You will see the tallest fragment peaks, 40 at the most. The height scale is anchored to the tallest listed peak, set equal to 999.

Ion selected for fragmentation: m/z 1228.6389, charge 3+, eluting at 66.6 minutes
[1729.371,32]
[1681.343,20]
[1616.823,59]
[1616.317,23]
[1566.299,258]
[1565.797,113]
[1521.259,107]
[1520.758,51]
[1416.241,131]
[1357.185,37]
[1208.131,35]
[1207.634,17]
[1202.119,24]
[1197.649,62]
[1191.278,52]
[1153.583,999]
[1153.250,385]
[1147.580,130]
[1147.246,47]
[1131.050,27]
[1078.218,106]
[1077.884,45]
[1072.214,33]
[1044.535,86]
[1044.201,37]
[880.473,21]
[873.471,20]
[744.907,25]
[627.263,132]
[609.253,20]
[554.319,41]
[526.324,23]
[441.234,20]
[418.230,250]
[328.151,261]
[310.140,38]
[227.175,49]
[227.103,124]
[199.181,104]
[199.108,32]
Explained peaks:
| m/z | ion |
|---|---|
| 418.230 | y4 |
| 873.471 | y9 |
| 1197.649 | y12 |
| 744.907 | y14(2+) |
| 880.473 | y16(2+) |
| 1202.119 | y21(2+) |
| 1416.241 | y25(2+) |
| 1565.797 | y28(2+) |
| 1616.317 | y29(2+) |
| 1729.371 | y31(2+) |
| 1153.250 | y31(3+) |
| 227.175 | b2 |
| 554.319 | b5 |
| 199.181 | a2 |
| 526.324 | a5 |
| 310.140 | internal PET-H2O |
| 328.151 | internal PET |
| 441.234 | internal LPET |
| 627.263 | internal PETPSD |
| 1153.583 | y31(3+)+i |
| 1566.299 | y28(2+)+i |
| 1616.823 | y29(2+)+i |
Peptide: LLPETPSDPFAIWQITDRDYKPQVGVIADPSSK
Match confidence: good, 90%
Mods: none
Chemical formula: C168H259N41O52
Share of listed intensity explained: 75%
Protein: Collagen alpha-1(XII) chain (COL12A1, Q99715)
Protein's organism: Homo sapiens
Measured neutral mass: 3682.895 Da

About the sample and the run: The sample originates from Homo sapiens. Sample details: clinical group: histologically normal; time: fetal; material: testis; extract: SDS-PAGE gel protein fractionation; method: gel fractionation, LTQ Orbitrap Velos; fraction: 02. Digested with trypsin. Fragmentation type: HCD.